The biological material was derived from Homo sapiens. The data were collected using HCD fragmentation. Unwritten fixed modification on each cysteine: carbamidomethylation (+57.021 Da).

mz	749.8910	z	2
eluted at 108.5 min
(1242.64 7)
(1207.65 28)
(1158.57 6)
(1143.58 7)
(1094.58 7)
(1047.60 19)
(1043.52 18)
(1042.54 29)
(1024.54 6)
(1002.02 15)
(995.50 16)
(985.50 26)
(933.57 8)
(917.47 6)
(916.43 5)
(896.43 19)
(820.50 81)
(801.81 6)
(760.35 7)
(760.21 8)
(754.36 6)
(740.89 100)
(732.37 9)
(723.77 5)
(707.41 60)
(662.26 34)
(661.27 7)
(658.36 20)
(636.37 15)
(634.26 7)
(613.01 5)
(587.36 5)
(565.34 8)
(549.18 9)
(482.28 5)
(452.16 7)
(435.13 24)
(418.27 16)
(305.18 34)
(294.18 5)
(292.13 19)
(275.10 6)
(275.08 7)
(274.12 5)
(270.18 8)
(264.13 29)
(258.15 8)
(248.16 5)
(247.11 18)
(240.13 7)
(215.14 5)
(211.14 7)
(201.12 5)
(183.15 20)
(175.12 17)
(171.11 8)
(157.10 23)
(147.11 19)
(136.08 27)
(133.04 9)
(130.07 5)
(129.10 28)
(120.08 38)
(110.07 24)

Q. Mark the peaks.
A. imm(F) at 120.08; y1-H2O at 129.10; imm(C(cam)) at 133.04; imm(Y) at 136.08; y1 at 147.11; internal IG at 171.11; y2 at 248.16; a2 at 264.13; b2-H2O at 274.12; internal CN at 275.08; b2-NH3 at 275.10; b2 at 292.13; y3 at 305.18; y4 at 418.27; b3-NH3 at 435.13; b3 at 452.16; b4-NH3 at 549.18; y5 at 565.34; y6 at 636.37; b5-H2O at 661.27; b5-NH3 at 662.26; y7 at 707.41; prec-H2O(2+) at 740.89; y8 at 820.50; b8-H2O at 916.43; y9 at 933.57; y10 at 1047.60; y11 at 1207.65

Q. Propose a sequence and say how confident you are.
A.
- QYCNIIAAFIGTK, probability 0.99

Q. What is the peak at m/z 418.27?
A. m/z 418.27 corresponds to y4, i.e. the last 4 residues (IGTK), charge 1+.

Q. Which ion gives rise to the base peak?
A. For m/z 740.89, the assignment is prec-H2O(2+): the whole peptide after loss of water.